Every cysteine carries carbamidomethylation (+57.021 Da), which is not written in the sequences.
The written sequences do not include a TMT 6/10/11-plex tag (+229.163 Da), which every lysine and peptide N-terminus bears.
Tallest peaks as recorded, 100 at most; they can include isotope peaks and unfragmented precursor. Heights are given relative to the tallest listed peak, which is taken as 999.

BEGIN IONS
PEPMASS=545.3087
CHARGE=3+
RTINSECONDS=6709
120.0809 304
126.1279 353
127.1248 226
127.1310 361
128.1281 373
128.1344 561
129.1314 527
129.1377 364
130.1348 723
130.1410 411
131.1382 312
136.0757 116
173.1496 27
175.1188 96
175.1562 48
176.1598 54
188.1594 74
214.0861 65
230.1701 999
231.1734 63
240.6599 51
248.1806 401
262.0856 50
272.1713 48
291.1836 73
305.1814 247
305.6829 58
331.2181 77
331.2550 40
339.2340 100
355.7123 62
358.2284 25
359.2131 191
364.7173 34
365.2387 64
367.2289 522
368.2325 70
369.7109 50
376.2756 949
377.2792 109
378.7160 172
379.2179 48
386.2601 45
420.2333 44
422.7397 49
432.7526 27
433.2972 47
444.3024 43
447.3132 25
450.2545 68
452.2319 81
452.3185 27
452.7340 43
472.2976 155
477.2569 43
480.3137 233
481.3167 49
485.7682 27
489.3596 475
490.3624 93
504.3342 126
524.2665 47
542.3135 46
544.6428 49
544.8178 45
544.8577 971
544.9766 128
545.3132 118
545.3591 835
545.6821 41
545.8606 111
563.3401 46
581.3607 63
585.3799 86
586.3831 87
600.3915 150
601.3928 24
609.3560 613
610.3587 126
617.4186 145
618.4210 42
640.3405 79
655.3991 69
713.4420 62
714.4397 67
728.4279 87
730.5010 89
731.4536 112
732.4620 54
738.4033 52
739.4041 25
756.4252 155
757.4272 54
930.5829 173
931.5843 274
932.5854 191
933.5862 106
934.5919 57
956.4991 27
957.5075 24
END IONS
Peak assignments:
376.2756,y1
489.3596,y2
617.4186,y3
367.2289,b1
480.3137,b2
240.6599,b2++
609.3560,b3
305.1814,b3++
756.4252,b4
378.7160,b4++
452.2319,b5++
600.3915,y3-NH3
714.4397,y4-NH3
369.7109,b4-H2O++
339.2340,a1
452.3185,a2
581.3607,a3
728.4279,a4
545.3132,precursor+++
262.0856,M(ox)N internal
120.0809,immonium F
230.1701,tag ion
126.1279,reporter
127.1248,reporter
127.1310,reporter
128.1281,reporter
128.1344,reporter
129.1314,reporter
129.1377,reporter
130.1348,reporter
130.1410,reporter
131.1382,reporter
231.1734,tag ion isotope
305.6829,b3++ isotope
368.2325,b1 isotope
377.2792,y1 isotope
379.2179,b4++ isotope
452.7340,b5++ isotope
481.3167,b2 isotope
490.3624,y2 isotope
601.3928,y3-NH3 isotope
610.3587,b3 isotope
618.4210,y3 isotope
757.4272,b4 isotope
Top hit: HLEFM(ox)NQLK, probability 99%
Calculated mass: 1632.9063 Da
Mass error: -1.3 ppm
Matched intensity: 64%
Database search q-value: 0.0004
Protein match: Kinesin light chain 1 (KLC1, Q07866)
Order not fixed by the main ion series: none

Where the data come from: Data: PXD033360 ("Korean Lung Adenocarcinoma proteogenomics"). In terms of species, the sample is from Homo sapiens. Recorded for this sample: material: lung tissue; clinical group: never-smoker lung adenocarcinoma without EGFR or ALK alteration; extract: tryptic peptides, high-pH reversed-phase fraction, global proteome; fraction: 5. Cleavage enzyme: trypsin. Data were collected with HCD fragmentation on Q Exactive.